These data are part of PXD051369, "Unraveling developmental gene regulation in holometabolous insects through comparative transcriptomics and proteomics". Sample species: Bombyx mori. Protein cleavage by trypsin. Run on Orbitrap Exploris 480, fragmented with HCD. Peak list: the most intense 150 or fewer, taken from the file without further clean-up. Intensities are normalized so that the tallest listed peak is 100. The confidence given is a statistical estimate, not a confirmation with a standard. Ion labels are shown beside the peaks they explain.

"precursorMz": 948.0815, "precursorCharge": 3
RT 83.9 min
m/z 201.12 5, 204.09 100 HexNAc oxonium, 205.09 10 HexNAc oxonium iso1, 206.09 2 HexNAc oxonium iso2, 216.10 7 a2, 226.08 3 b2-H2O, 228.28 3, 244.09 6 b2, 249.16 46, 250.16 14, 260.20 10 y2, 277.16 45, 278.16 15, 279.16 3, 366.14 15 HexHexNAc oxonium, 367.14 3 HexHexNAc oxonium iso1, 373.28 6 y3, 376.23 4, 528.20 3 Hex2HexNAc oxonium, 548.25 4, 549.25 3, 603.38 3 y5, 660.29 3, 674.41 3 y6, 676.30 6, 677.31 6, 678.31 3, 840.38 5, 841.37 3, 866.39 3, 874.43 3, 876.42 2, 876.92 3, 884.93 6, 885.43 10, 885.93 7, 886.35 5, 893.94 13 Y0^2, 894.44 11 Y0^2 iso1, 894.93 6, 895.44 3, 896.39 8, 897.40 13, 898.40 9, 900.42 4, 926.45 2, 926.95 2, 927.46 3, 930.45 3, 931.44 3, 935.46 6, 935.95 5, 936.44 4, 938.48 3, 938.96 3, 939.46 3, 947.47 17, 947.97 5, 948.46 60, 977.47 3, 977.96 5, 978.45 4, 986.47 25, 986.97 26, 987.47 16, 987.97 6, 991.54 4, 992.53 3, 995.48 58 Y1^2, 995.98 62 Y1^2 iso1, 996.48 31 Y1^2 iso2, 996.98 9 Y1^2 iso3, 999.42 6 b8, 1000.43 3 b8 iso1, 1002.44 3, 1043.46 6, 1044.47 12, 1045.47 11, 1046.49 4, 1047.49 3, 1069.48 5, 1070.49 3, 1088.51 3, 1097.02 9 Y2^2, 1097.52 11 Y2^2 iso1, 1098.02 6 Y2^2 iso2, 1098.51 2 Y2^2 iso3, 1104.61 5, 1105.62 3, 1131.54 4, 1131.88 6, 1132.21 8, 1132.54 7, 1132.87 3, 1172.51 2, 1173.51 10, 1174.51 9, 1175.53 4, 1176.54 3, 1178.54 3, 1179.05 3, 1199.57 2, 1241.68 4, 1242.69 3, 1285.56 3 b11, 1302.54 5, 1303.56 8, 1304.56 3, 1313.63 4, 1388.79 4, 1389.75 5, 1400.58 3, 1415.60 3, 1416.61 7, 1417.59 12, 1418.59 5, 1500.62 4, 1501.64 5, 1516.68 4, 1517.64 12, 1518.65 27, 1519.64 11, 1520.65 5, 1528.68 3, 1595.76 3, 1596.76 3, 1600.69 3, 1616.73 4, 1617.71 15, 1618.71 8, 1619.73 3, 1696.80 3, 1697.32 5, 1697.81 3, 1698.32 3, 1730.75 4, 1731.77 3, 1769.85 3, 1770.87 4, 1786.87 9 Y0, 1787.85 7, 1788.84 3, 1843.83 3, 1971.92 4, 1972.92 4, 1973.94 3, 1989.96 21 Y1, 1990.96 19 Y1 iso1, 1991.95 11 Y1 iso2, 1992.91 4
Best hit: ENNEDFHLN(+1054.37)ATELLK via the M+1 peak
Posterior probability: 90%
PTMs: an N-glycan of composition HexNAc2Hex4 on N9 | Elemental formula: C117H185N23O58 | Backbone bonds with an ion: 7 of 14 | Observed mass: 2841.223 Da (M+1 peak) | Stretches of unproven order: E1-N2, N3-L8, L14-K15